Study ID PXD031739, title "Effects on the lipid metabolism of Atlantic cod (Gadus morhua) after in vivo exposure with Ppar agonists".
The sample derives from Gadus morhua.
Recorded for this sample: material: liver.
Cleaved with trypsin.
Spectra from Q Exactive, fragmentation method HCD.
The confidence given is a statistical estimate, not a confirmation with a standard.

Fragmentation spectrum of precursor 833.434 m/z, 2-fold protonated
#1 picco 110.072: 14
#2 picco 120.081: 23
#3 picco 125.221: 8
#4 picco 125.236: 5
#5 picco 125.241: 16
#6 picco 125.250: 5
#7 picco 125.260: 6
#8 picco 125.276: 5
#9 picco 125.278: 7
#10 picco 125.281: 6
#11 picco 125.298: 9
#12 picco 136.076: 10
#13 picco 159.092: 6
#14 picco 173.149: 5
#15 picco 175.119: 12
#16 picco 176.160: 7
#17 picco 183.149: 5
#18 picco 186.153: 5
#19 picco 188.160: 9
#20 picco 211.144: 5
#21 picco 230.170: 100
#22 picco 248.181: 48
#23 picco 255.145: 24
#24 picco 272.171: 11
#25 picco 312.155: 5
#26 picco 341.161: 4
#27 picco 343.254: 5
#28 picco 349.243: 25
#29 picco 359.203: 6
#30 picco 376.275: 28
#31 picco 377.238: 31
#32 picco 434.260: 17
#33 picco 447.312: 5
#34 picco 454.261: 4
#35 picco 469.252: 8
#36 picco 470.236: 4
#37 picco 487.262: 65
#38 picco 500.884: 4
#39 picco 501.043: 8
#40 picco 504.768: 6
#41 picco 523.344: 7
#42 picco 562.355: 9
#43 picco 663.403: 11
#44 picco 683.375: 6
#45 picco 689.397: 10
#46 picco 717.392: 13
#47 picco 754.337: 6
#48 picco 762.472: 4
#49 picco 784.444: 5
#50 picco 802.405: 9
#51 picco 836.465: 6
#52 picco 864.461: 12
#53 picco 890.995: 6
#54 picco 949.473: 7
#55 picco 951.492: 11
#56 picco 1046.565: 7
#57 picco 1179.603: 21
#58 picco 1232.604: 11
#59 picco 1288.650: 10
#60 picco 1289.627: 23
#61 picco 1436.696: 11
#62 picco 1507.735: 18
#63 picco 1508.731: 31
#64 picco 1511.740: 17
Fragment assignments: y1 at 175.119, y2 at 272.171, y3 at 359.203, y4 at 487.262, y7 at 802.405, y8 at 949.473, y10 at 1232.604, y11 at 1289.627, b1 at 377.238, b2 at 434.260, b4 at 717.392, b5 at 864.461, b6 at 951.492, b8 at 1179.603, y2-NH3 at 255.145, y4-H2O at 469.252, y4-NH3 at 470.236, b7-H2O at 1046.565, a1 at 349.243, a4 at 689.397, a5 at 836.465, internal-GPW at 341.161, imm(F) at 120.081, imm(W) at 159.092, tag ion at 230.170
Plausible peptides: {"(tmt)-FGPWFSLDQSPR": 0.99}
Mods: a TMT 6/10/11-plex tag on the N-terminus
Calculated monoisotopic mass: 1664.8514 Da
Intensity explained: 55%
Bonds covered: 9 of 11
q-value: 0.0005
From protein: Phospholipase B-like (plbd2, A0A8C5AKA5)
Taxon: Gadus morhua